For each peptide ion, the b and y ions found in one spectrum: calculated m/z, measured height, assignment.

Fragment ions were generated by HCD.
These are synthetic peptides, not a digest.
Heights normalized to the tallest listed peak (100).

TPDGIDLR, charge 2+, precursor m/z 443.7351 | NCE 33
288.203; 100 = y2,
688.362; 86 = y6,
573.336; 55 = y5,
393.211; 50 = y7++,
785.415; 19 = y7,
403.230; 15 = y3,
175.119; 11 = y1,
199.108; 10 = b2,
516.314; 5 = y4,
599.267; 4 = b6,
314.135; 3 = b3,
371.156; 2 = b4

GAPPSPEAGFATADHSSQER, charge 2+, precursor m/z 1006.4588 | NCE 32
942.430; 100 = y18++,
743.343; 13 = y6,
801.861; 10 = y15++,
1602.714; 9 = y15,
893.903; 6 = y17++,
1305.582; 5 = y12,
1786.799; 5 = y17,
845.377; 4 = y16++,
1030.455; 4 = y9,
1101.492; 4 = y10,
929.407; 3 = y8,
1376.619; 3 = y13,
175.119; 2 = y1,
226.119; 2 = b3,
410.203; 2 = b5,
606.284; 2 = y5,
858.370; 2 = y7,
1083.510; 2 = b12,
1248.560; 2 = y11,
1689.746; 1 = y16

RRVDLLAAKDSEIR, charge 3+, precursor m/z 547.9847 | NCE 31
264.156; 100 = b4++,
288.203; 60 = y2,
677.875; 60 = b12++,
569.838; 40 = b10++,
504.278; 30 = y4,
175.119; 20 = y1,
377.240; 20 = b6++,
412.759; 20 = b7++,
512.325; 20 = b9++,
619.305; 20 = y5,
1115.642; 20 = y10,
448.277; 10 = b8++,
818.437; 10 = y7

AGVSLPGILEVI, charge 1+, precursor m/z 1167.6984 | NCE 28
740.455; 100 = y7,
695.409; 16 = b8,
582.325; 13 = b7,
937.535; 10 = b10,
1036.604; 10 = b11,
428.250; 8 = b5,
808.493; 8 = b9,
853.539; 7 = y8,
315.166; 3 = b4

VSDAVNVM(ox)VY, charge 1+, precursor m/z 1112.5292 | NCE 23
931.455; 100 = b9,
685.352; 98 = b7,
832.387; 74 = b8,
586.283; 50 = b6,
641.296; 41 = y5,
428.185; 21 = y3,
527.253; 12 = y4,
472.240; 11 = b5,
740.365; 10 = y6,
373.172; 9 = b4,
926.429; 4 = y8,
811.402; 3 = y7,
1013.461; 2 = y9

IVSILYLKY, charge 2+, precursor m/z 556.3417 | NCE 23
899.524; 100 = y7,
213.160; 66 = b2,
699.408; 16 = y5,
182.081; 14 = y1,
586.324; 13 = y4,
310.176; 10 = y2,
300.192; 9 = b3,
998.592; 8 = y8,
413.276; 6 = b4,
465.805; 6 = b8++,
802.507; 6 = b7,
812.492; 6 = y6,
423.260; 5 = y3,
526.360; 5 = b5,
689.423; 4 = b6,
930.602; 4 = b8,
450.265; 2 = y7++

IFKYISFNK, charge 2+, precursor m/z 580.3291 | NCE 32
771.404; 100 = y6,
899.499; 70 = y7,
495.256; 55 = y4,
450.255; 54 = b7++,
261.160; 50 = b2,
608.340; 45 = y5,
523.787; 40 = y8++,
552.318; 24 = b4,
1046.567; 22 = y8,
147.113; 17 = y1,
408.224; 15 = y3,
389.255; 7 = b3,
665.402; 6 = b5,
752.434; 2 = b6

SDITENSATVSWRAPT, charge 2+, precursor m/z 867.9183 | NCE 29
717.368; 100 = y6,
917.484; 59 = y8,
1189.596; 56 = y11,
217.118; 44 = y2,
988.521; 44 = y9,
1075.553; 41 = y10,
816.436; 36 = y7,
444.257; 30 = y4,
630.336; 30 = y5,
1318.639; 29 = y12,
1419.686; 22 = y13,
417.198; 18 = b4,
316.150; 16 = b3,
288.155; 14 = y3,
203.066; 10 = b2,
1518.718; 10 = b14,
747.316; 9 = b7,
1447.681; 8 = b13,
546.241; 7 = b5,
660.284; 6 = b6,
120.066; 4 = y1

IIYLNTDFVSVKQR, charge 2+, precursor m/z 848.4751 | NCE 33
1193.627; 100 = y10,
227.175; 91 = b2,
390.239; 57 = b3,
863.510; 57 = y7,
1079.584; 51 = y9,
1469.775; 49 = y12,
617.373; 47 = y5,
1306.711; 46 = y11,
978.537; 43 = y8,
716.441; 29 = y6,
735.391; 29 = y12++,
431.272; 22 = y3,
653.859; 17 = y11++,
597.317; 15 = y10++,
175.119; 12 = y1,
303.178; 9 = y2,
530.341; 8 = y4,
791.933; 7 = y13++,
503.323; 6 = b4,
432.259; 4 = y7++,
489.772; 1 = y8++,
833.440; 1 = b7

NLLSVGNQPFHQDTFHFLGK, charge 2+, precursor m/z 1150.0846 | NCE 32
228.134; 100 = b2,
1473.727; 97 = y12,
341.218; 64 = b3,
428.250; 60 = b4,
464.287; 51 = y4,
204.134; 48 = y2,
1772.850; 45 = y15,
849.462; 42 = y7,
979.979; 40 = y17++,
918.445; 37 = b16++,
317.218; 35 = y3,
601.346; 33 = y5,
991.979; 22 = b17++,
1229.606; 22 = y10,
826.442; 21 = b8,
964.489; 21 = y8

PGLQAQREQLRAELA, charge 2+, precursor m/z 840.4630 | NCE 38
155.081; 100 = b2,
739.397; 70 = b13++,
268.166; 60 = b3,
639.357; 50 = b11++,
396.224; 40 = b4,
504.765; 30 = b9++,
929.505; 30 = y8,
203.139; 20 = y2,
467.261; 20 = b5,
559.320; 20 = y5,
561.307; 20 = b10++,
800.462; 20 = y7,
880.464; 20 = b8,
1121.606; 20 = b10,
642.855; 10 = y11++,
672.404; 10 = y6,
751.421; 10 = b7,
1008.522; 10 = b9

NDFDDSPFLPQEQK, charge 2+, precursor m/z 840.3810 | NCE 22
629.325; 100 = y5,
986.531; 43 = y8,
1051.437; 33 = b9,
694.231; 18 = b6,
742.409; 12 = y6,
725.846; 11 = y12++,
1073.563; 11 = y9,
1303.616; 10 = y11,
377.146; 9 = b3,
230.077; 8 = b2,
938.353; 8 = b8,
1188.589; 8 = y10,
607.199; 7 = b5,
492.173; 6 = b4,
147.113; 3 = y1,
275.171; 3 = y2,
404.214; 3 = y3,
889.478; 3 = y7,
532.273; 2 = y4,
1276.548; 2 = b11,
1405.591; 2 = b12,
1450.685; 2 = y12

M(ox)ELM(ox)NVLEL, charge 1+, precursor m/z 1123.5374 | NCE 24
750.316; 100 = b6,
992.443; 66 = b8,
863.400; 54 = b7,
537.205; 13 = b4,
651.248; 11 = b5,
734.375; 8 = y6,
847.459; 7 = y7,
390.169; 4 = b3,
587.340; 3 = y5

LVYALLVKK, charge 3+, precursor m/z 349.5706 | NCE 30
671.481; 100 = y6,
600.444; 82 = y5,
275.208; 76 = y2,
147.113; 57 = y1,
374.276; 56 = y3,
487.360; 49 = y4,
213.160; 28 = b2,
834.545; 23 = y7,
417.776; 20 = y7++,
376.223; 12 = b3,
447.260; 10 = b4,
300.726; 7 = y5++,
336.244; 7 = y6++,
560.344; 3 = b5,
244.184; 2 = y4++